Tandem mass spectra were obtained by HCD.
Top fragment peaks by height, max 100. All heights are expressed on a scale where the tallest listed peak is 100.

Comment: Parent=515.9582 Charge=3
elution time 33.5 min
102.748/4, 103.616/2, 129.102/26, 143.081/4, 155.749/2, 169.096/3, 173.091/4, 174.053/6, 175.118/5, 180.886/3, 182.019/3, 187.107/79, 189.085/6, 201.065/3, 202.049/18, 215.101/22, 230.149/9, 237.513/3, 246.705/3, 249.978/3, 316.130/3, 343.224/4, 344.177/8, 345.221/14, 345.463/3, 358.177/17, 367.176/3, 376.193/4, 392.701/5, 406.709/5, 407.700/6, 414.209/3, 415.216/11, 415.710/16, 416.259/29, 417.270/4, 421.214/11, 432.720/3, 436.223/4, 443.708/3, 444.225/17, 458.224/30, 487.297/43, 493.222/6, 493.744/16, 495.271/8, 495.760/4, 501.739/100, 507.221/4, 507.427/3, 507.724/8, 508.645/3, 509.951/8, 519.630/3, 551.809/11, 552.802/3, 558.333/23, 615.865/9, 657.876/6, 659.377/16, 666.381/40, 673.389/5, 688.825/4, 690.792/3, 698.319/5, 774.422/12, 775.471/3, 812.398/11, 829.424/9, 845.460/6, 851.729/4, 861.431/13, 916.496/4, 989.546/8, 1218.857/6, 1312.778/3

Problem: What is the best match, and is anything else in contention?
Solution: DVTKLKSDTAAAAVR
Posterior probability: 0.99
Runners-up: none close

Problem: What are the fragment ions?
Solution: y1 175.118; y3 345.221; y4 416.259; y5 487.297; y6 558.333; y7 659.377; y9 861.431; y10 989.546; y10++ 495.271; y11++ 551.809; y12++ 615.865; y13++ 666.381; b2 215.101; y13-NH3++ 657.876; a2 187.107; precursor-H2O+++ 509.951; int. AA 143.081; int. TA 173.091; int. TK 230.149